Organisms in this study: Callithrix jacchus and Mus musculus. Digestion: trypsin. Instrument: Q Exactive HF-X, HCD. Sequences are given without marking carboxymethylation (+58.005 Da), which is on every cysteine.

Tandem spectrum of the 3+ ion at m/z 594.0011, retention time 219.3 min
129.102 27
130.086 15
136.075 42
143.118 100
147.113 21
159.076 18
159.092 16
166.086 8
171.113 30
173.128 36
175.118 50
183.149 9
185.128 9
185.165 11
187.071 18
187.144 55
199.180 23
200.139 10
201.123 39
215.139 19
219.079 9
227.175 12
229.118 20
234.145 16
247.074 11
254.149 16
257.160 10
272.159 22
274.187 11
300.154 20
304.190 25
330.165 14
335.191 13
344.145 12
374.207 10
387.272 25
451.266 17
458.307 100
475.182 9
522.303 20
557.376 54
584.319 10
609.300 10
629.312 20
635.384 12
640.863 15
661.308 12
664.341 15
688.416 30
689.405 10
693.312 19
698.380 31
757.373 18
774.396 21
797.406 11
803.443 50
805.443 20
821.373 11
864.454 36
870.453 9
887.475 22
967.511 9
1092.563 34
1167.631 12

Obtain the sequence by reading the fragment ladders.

Precursor m/z = 594.0011, charge = 3+, neutral mass = 1778.981 Da.

The y series is read from the C-terminus and starts from water plus a proton (19.018):
y1 175.118: +156.100 = R
y2 274.187: +99.069 = V
y3 387.272: +113.085 = L/I
y4 458.307: +71.035 = A
y5 557.376: +99.069 = V
y6 688.416: +131.040 = M
y7 803.443: +115.027 = D
MH+ - last y ion: 976.55 = an unread stretch

b ladder, starting at 1.007 for a proton, read from the N-terminus:
b2 201.123: +200.116 = a gap that fits L/I + S, or T + V (order open)
b4 451.266: +250.143 = a gap that fits H + L/I (order open)
b5 522.303: +71.037 = A
b6 635.384: +113.081 = L/I
b8 864.454: +229.070 = a gap that fits D + N (order open)
b10 1092.563: +228.109 = a gap that fits D + L/I, or E + V, or M + P (order open)

b 864.454 plus y 803.443 differs from the neutral mass plus two protons by 113.10 = L/I

That gives (200.116 Da)(250.143 Da)AL(229.070 Da)LDMVALVR; these steps do not settle the rest. Each L may be isoleucine.

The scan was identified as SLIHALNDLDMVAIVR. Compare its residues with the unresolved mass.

200.116: SL, 200.116 by calculation
250.143: IH, 250.143 by calculation
229.070: ND, 229.070 by calculation
Calculated mass 1778.971 Da; observed 1778.981 Da.

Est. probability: 99%
Marked peaks: 458.31 is y4 | 557.38 is y5 | 803.44 is y7 | 175.12 is y1 | 201.12 is b2 | 864.45 is b8 | 173.13 is a2 | 1092.56 is b10 | 688.42 is y6 | 387.27 is y3 | 522.30 is b5 | 451.27 is b4 | 635.38 is b6 | 344.15 is internal DLD | 274.19 is y2 | 257.16 is y2-NH3 | 475.18 is internal DLDM